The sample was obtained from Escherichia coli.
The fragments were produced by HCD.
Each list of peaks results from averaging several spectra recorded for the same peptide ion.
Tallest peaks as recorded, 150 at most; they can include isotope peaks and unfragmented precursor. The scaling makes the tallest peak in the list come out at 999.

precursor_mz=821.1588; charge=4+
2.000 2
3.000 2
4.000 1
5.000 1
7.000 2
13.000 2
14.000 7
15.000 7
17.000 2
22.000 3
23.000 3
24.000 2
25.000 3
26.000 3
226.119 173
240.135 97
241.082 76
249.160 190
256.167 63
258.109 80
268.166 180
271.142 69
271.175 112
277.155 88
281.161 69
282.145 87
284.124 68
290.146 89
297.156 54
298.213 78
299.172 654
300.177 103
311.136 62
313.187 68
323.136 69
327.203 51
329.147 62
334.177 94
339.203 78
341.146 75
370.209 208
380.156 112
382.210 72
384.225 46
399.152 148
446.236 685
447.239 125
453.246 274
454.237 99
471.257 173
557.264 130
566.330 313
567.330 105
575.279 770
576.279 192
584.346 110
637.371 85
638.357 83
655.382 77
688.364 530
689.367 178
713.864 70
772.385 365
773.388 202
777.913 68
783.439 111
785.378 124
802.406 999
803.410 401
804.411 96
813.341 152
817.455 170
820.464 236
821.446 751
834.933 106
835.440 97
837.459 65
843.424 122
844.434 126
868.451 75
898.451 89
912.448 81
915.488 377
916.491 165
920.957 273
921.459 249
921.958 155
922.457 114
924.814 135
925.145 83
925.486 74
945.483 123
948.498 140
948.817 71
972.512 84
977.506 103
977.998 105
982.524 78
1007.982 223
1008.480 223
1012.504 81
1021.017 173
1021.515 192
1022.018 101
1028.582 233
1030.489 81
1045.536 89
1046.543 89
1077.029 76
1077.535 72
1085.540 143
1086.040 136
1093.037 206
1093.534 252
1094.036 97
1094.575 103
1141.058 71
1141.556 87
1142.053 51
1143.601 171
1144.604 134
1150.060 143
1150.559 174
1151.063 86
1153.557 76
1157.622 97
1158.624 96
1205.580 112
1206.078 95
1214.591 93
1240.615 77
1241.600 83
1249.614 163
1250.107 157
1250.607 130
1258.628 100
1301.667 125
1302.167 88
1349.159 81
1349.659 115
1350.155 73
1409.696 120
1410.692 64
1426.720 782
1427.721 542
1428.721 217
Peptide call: NALATIAQAQ(deam)EESLGDNKPADDLLNLEGVDR
Chance of being right: 0.85
Not ruled out: NALATIAQ(deam)AQEESLGDNKPADDLLNLEGVDR (0.10)
The peaks do not settle the modification site.
Modified residues: deamidation on Q10
Elemental formula: C137H225N39O54
Theoretical neutral mass: 3280.6059 Da
Matched intensity: 65%
Species: Escherichia coli
Order taken from the database: N1-L3, G15-D16, P19-A20, G28-V29, D30-R31
Marked peaks (first sequence): internal ALA = 256.17; internal AQA = 271.14; a3 = 271.18; b3-H2O = 281.16; b3-NH3 = 282.15; internal PAD = 284.12; y2 = 290.15; b3 = 299.17; b3 M+1 = 300.18; internal IAQ = 313.19; internal QAQ(deam) = 329.15; b4 = 370.21; internal IAQA = 384.23; internal PADD = 399.15; y4 = 446.24; y4 M+1 = 447.24; b5-H2O = 453.25; b5 = 471.26; y5-H2O = 557.26; b6-H2O = 566.33; b6-H2O M+1 = 567.33; y5 = 575.28; y5 M+1 = 576.28; b6 = 584.35; b7-H2O = 637.37; b7-NH3 = 638.36; b7 = 655.38; y6 = 688.36; y6 M+1 = 689.37; y13++ = 713.86; y14++ = 777.91; b8 = 783.44; y7-NH3 = 785.38; y7 = 802.41; y7 M+1 = 803.41; y7 M+2 = 804.41; y15++ = 834.93; y15++ M+1 = 835.44; y17-NH3++ = 912.45; y8 = 915.49; y8 M+1 = 916.49; y17++ = 920.96; y17++ M+1 = 921.46; y17++ M+2 = 921.96; y17++ M+3 = 922.46; y18++ = 977.51; y18++ M+1 = 978.00; b20++ = 1012.50; y19++ = 1021.02; y19++ M+1 = 1021.52; y19++ M+2 = 1022.02; y9 = 1028.58; y20-NH3++ = 1077.03; y20-NH3++ M+1 = 1077.54; y20++ = 1085.54; y20++ M+1 = 1086.04; y21-H2O++ = 1141.06; y21-H2O++ M+1 = 1141.56; y21-H2O++ M+2 = 1142.05; y10 = 1143.60; y10 M+1 = 1144.60; y21++ = 1150.06; y21++ M+1 = 1150.56; y21++ M+2 = 1151.06; y22-H2O++ = 1205.58; y22-H2O++ M+1 = 1206.08; y22++ = 1214.59; b24++ = 1240.62; b12 = 1241.60; y11 = 1258.63; y13-NH3 = 1409.70; y13-NH3 M+1 = 1410.69; y13 = 1426.72; y13 M+1 = 1427.72; y13 M+2 = 1428.72